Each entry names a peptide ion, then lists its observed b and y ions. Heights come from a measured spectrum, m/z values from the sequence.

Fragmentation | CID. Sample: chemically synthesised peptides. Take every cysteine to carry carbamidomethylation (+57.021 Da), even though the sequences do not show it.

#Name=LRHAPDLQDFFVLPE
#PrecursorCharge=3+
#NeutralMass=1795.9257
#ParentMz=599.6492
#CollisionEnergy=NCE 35
{245.11, 2480} y2, {270.19, 6} b2, {345.69, 19} b6 2+
{358.20, 286} y3, {402.23, 3} b7 2+, {407.25, 2} b3
{457.27, 20} y4, {466.26, 12} b8 2+, {478.29, 10} b4
{523.77, 24} b9 2+, {670.84, 111} b11 2+, {690.37, 10} b6
{720.38, 1077} b12 2+, {751.40, 12} y6, {764.38, 56} y13 2+
{776.92, 10000} b13 2+, {803.45, 3} b7, {825.44, 19} b14 2+
{842.43, 1} y14 2+, {866.43, 5} y7, {931.51, 1} b8
{994.49, 1} y8, {1046.54, 15} b9, {1107.57, 10} y9
{1193.61, 3} b10
$$$$

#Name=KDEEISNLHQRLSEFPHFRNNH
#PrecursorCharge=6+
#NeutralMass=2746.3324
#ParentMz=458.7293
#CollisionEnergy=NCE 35
{135.56, 1} y2 2+, {156.08, 73} y1, {187.09, 6} b3 2+
{192.58, 1} y3 2+, {244.13, 119} b2, {251.61, 17} b4 2+
{270.12, 17} y2, {270.64, 17} y4 2+, {275.47, 18} y6 3+
{307.82, 52} y7 3+, {308.15, 52} b5 2+, {344.17, 121} y5 2+
{351.67, 109} b6 2+, {356.18, 117} b9 3+, {373.17, 89} b3
{384.16, 37} y3, {399.86, 64} y9 3+, {408.69, 30} b7 2+
{412.70, 130} y6 2+, {461.23, 43} y7 2+, {465.23, 13} b8 2+
{466.56, 99} y11 3+, {488.59, 8} b12 3+, {502.21, 1063} b4
{517.60, 255} b13 3+, {518.60, 149} y12 3+, {533.76, 190} b9 2+
{534.76, 10000} y8 2+, {540.26, 54} y4, {560.62, 124} b14 3+
{561.28, 588} y13 3+, {599.28, 96} y9 2+, {609.64, 61} b15 3+
{615.30, 358} b5, {641.99, 18} b16 3+, {642.80, 79} y10 2+
{644.66, 115} y15 3+, {675.84, 13} b11 2+, {682.68, 67} y16 3+
{687.33, 99} y5, {699.34, 36} y11 2+, {702.33, 38} b6
{732.38, 7} b12 2+, {736.70, 3} b18 3+, {749.38, 6} y18 3+
{775.90, 3} b13 2+, {777.39, 6} y12 2+, {788.73, 3} b19 3+
{792.40, 1} y19 3+, {816.37, 58} b7, {824.39, 8} y6
{835.41, 2} y20 3+, {840.42, 6} b14 2+, {841.42, 13} y13 2+
{864.76, 5} b21 3+, {909.95, 2} y14 2+, {921.44, 6} y7
{929.46, 8} b8, {962.48, 1} b16 2+, {1066.52, 3} b9
{1197.55, 1} y9, {1284.59, 1} y10
$$$$

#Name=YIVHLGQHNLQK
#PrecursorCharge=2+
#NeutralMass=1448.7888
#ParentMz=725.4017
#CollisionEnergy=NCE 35
{275.17, 550} y2, {277.15, 739} b2, {342.20, 223} b6 2+
{376.22, 310} b3, {384.21, 1054} y6 2+, {388.26, 842} y3
{406.23, 50} b7 2+, {469.26, 486} y8 2+, {502.30, 1654} y4
{513.28, 3645} b4, {537.79, 6548} y9 2+, {587.33, 4893} y10 2+
{588.32, 3445} b10 2+, {626.37, 4956} b5, {639.36, 2101} y5
{643.87, 2415} y11 2+, {652.35, 4204} b11 2+, {683.39, 1154} b6
{767.42, 712} y6, {811.45, 1261} b7, {824.44, 10000} y7
{937.52, 5815} y8, {948.51, 1573} b8, {1062.55, 1344} b9
{1074.58, 3782} y9, {1173.65, 540} y10, {1175.63, 2443} b10
{1303.69, 602} b11
$$$$

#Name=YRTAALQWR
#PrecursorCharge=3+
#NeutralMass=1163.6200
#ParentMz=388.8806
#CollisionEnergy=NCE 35
{175.12, 507} y1, {181.10, 130} y2 2+, {211.11, 153} b3 2+
{245.13, 1959} y3 2+, {246.63, 538} b4 2+, {282.15, 1875} b5 2+
{301.67, 2976} y4 2+, {320.17, 169} b2, {337.19, 744} y5 2+
{338.69, 10000} b6 2+, {361.20, 6660} y2, {402.72, 5073} b7 2+
{421.22, 216} b3, {423.24, 82} y7 2+, {489.26, 9819} y3
{492.26, 1398} b4, {495.76, 421} b8 2+, {501.29, 92} y8 2+
{563.29, 5273} b5, {602.34, 1359} y4, {673.38, 386} y5
{676.38, 1503} b6, {804.44, 111} b7
$$$$

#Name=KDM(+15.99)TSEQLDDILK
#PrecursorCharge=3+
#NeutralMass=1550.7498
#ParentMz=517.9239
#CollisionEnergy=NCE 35
{147.11, 136} y1, {187.14, 26} y3 2+, {196.09, 10} b3 2+
{244.13, 101} b2, {260.20, 568} y2, {290.13, 371} b5 2+
{302.17, 24} y5 2+, {354.65, 1776} b6 2+, {358.71, 1761} y6 2+
{373.28, 254} y3, {391.16, 713} b3, {418.68, 4312} b7 2+
{422.74, 3506} y7 2+, {475.22, 6206} b8 2+, {487.26, 1062} y8 2+
{488.31, 1072} y4, {492.21, 2125} b4, {530.78, 296} y9 2+
{532.73, 424} b9 2+, {579.24, 1895} b5, {581.30, 489} y10 2+
{590.25, 431} b10 2+, {603.33, 10000} y5, {646.79, 1765} b11 2+
{703.33, 3826} b12 2+, {708.29, 3813} b6, {712.33, 143} y12 2+
{716.42, 7852} y6, {836.35, 2549} b7, {844.48, 2485} y7
{949.43, 16} b8, {973.52, 199} y8, {1060.55, 4} y9
{1161.60, 10} y10, {1179.48, 68} b10, {1292.57, 40} b11
$$$$

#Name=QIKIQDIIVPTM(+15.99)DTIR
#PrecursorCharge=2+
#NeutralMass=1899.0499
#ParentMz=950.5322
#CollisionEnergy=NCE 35
{288.20, 78} y2, {370.24, 126} b3, {389.25, 383} y3
{474.74, 83} y8 2+, {483.33, 242} b4, {504.28, 197} y4
{526.33, 67} b9 2+, {531.29, 64} y9 2+, {611.39, 226} b5
{625.38, 132} b11 2+, {645.34, 104} y11 2+, {651.31, 130} y5
{709.37, 743} y12 2+, {726.41, 603} b6, {752.36, 333} y6
{756.41, 205} b13 2+, {829.96, 1465} y14 2+, {839.50, 529} b7
{849.41, 10000} y7, {863.48, 102} b15 2+, {886.50, 1794} y15 2+
{948.48, 120} y8, {952.58, 119} b8, {1051.65, 2891} b9
{1061.57, 2542} y9, {1148.70, 63} b10, {1174.65, 1846} y10
{1249.75, 102} b11, {1289.68, 952} y11, {1396.79, 142} b12
{1417.74, 919} y12, {1511.81, 117} b13, {1530.82, 770} y13
{1658.91, 111} y14, {1725.95, 145} b15
$$$$

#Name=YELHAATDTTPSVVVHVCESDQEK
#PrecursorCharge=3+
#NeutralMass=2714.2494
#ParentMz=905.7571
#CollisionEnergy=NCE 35
{276.16, 54} y2, {293.11, 353} b2, {368.16, 59} y6 2+
{393.69, 44} b7 2+, {404.21, 1040} y3, {406.20, 344} b3
{451.21, 440} b8 2+, {497.71, 142} y8 2+, {519.24, 262} y4
{543.26, 3690} b4, {566.24, 3272} y9 2+, {600.78, 39} b11 2+
{606.27, 1430} y5, {614.29, 5696} b5, {615.77, 2317} y10 2+
{685.33, 4531} b6, {693.83, 883} b13 2+, {714.84, 927} y12 2+
{735.32, 772} y6, {743.36, 1123} b14 2+, {786.38, 1630} b7
{792.90, 472} b15 2+, {806.89, 10000} y14 2+, {857.41, 1529} y15 2+
{861.43, 3360} b16 2+, {895.35, 3800} y7, {910.96, 157} b17 2+
{990.98, 269} b18 2+, {994.41, 3354} y8, {1002.45, 1131} b9
{1103.50, 3448} b10, {1131.47, 6782} y9, {1230.54, 4326} y10
{1287.59, 323} b12, {1329.61, 2705} y11, {1386.65, 873} b13
{1428.68, 495} y12, {1485.72, 1082} b14, {1515.71, 87} y13
{1612.76, 1676} y14
$$$$

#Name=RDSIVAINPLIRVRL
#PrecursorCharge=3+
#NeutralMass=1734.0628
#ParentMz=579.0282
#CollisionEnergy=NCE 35
{194.14, 16} y3 2+, {272.14, 1510} b2, {272.19, 1510} y4 2+
{286.16, 164} b5 2+, {288.20, 250} y2, {321.68, 572} b6 2+
{328.73, 236} y5 2+, {359.17, 484} b3, {378.22, 712} b7 2+
{385.27, 130} y6 2+, {387.27, 900} y3, {433.80, 2245} y7 2+
{435.25, 1046} b8 2+, {472.25, 875} b4, {483.77, 543} b9 2+
{490.82, 1415} y8 2+, {540.31, 185} b10 2+, {543.37, 2881} y4
{547.36, 759} y9 2+, {571.32, 1923} b5, {582.88, 308} y10 2+
{632.42, 1544} y11 2+, {642.36, 9219} b6, {656.46, 380} y5
{674.91, 2042} b12 2+, {688.96, 1949} y12 2+, {724.44, 2615} b13 2+
{732.47, 10000} y13 2+, {755.44, 4131} b7, {769.54, 189} y6
{789.99, 5815} y14 2+, {802.49, 638} b14 2+, {866.59, 838} y7
{869.48, 4939} b8, {966.54, 52} b9, {980.64, 234} y8
{1079.62, 140} b10, {1093.72, 55} y9, {1192.70, 61} b11
{1263.83, 10} y11
$$$$

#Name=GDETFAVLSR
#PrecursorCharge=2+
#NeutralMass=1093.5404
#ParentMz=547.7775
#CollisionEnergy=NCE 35
{173.06, 358} b2, {175.12, 844} y1, {262.15, 5679} y2
{273.17, 27} y5 2+, {302.10, 640} b3, {375.24, 10000} y3
{397.23, 26} y7 2+, {403.15, 1981} b4, {461.75, 1164} y8 2+
{474.30, 4995} y4, {519.27, 73} y9 2+, {545.34, 18} y5
{621.25, 2771} b6, {692.41, 5020} y6, {720.32, 6572} b7
{793.46, 2405} y7, {833.40, 6025} b8, {920.44, 1766} b9
{922.50, 371} y8
$$$$